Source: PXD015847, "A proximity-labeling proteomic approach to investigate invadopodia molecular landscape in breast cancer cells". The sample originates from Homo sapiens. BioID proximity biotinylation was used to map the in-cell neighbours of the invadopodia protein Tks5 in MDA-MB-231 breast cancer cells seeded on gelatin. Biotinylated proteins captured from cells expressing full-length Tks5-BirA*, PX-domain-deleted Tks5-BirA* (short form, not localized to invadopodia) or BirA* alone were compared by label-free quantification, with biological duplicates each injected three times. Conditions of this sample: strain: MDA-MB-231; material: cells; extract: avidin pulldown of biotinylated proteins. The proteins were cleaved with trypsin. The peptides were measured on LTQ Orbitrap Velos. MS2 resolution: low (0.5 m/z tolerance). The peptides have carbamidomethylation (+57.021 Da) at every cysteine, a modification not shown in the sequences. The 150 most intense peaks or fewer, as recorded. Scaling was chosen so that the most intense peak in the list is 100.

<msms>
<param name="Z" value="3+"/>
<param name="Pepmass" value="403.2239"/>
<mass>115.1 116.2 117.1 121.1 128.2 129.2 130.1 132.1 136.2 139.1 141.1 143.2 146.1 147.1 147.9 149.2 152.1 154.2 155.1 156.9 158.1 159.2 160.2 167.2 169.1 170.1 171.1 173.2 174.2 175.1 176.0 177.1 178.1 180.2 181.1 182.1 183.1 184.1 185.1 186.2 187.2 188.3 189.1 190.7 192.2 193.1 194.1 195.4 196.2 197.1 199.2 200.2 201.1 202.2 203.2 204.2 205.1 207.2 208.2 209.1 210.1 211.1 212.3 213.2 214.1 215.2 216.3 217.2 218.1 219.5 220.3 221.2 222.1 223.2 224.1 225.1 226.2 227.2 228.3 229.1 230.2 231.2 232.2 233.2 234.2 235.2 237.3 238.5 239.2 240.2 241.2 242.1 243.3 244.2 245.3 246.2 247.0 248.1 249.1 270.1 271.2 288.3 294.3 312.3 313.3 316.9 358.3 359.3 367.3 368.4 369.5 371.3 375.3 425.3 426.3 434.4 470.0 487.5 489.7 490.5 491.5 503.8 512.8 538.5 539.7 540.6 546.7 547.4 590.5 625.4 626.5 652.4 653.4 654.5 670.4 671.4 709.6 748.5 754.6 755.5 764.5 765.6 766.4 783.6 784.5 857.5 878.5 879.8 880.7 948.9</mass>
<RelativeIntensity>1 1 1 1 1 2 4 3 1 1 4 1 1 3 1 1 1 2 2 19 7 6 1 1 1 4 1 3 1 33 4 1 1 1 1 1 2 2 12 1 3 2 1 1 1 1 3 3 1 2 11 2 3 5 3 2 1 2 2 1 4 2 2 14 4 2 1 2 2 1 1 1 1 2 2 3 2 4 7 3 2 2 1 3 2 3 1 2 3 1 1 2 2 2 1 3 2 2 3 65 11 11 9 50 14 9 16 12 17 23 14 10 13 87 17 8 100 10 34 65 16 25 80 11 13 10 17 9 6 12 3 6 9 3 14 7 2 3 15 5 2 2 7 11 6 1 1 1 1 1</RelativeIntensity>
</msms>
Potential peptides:
#1 LDLKRQYDR picked at isotope +1 | long shot
#2 (+42.01)-SASAVYVLDLK | long shot
Another sequence also explains some of the peaks.
Neutral mass: 1206.650 Da (M+1 peak)
Assignments (top candidate): {"175.1": "y(1)", "201.1": "a(2)", "489.7": "y(7)++", "547.4": "y(8)++", "754.6": "b(6)", "755.5": "b(6) iso1"}